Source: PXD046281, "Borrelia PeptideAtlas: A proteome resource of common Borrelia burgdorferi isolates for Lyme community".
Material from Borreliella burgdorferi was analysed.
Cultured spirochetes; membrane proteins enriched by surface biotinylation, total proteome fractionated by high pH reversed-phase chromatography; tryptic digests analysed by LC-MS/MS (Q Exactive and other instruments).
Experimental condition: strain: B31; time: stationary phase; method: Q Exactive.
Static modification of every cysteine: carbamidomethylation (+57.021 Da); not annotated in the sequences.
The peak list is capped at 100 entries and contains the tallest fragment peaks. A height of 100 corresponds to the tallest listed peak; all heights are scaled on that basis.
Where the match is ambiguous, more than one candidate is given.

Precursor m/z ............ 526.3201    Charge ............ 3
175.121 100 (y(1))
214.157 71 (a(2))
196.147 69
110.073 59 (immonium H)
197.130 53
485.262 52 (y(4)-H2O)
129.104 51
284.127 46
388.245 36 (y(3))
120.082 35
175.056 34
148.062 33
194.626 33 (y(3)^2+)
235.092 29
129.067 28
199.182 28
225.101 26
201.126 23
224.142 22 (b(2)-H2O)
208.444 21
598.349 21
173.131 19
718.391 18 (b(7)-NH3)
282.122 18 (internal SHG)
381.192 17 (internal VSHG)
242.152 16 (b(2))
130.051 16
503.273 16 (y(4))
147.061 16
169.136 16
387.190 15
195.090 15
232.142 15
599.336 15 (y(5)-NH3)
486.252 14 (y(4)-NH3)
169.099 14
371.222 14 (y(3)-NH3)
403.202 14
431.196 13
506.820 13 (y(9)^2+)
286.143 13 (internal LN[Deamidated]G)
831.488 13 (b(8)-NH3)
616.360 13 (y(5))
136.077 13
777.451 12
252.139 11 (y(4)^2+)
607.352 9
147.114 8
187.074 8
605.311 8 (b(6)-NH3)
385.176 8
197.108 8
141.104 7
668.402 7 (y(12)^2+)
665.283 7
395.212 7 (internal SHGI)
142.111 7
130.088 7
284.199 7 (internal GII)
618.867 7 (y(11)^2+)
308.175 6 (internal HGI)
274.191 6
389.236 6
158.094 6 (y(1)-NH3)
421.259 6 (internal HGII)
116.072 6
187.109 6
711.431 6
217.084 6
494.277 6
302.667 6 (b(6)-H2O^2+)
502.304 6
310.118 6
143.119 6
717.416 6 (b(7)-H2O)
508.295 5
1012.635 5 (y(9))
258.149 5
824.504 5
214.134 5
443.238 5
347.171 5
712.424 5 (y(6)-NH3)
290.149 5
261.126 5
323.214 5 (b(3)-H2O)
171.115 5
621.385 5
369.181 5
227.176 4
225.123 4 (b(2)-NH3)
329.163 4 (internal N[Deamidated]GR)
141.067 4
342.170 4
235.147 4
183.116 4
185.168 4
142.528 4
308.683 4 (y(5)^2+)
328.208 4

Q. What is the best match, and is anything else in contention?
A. QIVSHGIIILN[Deamidated]GRR
Chance of being right: 99%